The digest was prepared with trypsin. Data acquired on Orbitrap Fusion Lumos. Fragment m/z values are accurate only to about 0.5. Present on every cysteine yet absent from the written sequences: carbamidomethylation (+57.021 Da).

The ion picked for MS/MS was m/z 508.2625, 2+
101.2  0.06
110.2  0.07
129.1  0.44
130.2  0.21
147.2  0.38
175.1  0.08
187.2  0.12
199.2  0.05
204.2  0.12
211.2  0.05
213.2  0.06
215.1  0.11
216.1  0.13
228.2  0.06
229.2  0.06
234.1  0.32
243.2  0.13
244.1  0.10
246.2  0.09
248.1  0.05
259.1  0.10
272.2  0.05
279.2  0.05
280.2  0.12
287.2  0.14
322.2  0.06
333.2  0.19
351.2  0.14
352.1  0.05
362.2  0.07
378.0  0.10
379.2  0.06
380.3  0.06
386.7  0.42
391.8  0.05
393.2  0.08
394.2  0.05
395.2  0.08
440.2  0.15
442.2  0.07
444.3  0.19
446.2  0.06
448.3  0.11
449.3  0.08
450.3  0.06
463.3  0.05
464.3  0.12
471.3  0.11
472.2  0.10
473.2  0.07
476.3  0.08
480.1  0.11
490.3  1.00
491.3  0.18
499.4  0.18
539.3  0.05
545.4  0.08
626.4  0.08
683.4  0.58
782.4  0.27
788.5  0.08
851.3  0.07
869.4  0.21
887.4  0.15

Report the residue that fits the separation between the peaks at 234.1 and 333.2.
Gap of 99.1 observed, consistent with residue mass 99.1 for valine (V).

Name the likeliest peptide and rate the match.
GADARPDVSK
Match confidence: secure, 99%
Competing matches: none

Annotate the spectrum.
147.2: y1 | 234.1: y2 | 333.2: y3 | 448.3: y4 | 545.4: y5 | 351.2: y6 2+ | 386.7: y7 2+ | 887.4: y8 | 444.3: y8 2+ | 480.1: y9 2+ | 129.1: b2 | 244.1: b3 | 471.3: b5 | 683.4: b7 | 782.4: b8 | 869.4: b9 | 851.3: b9-H2O | 101.2: a2 | 287.2: a4 | 216.1: a3 or y2-H2O | 499.4: parent-H2O 2+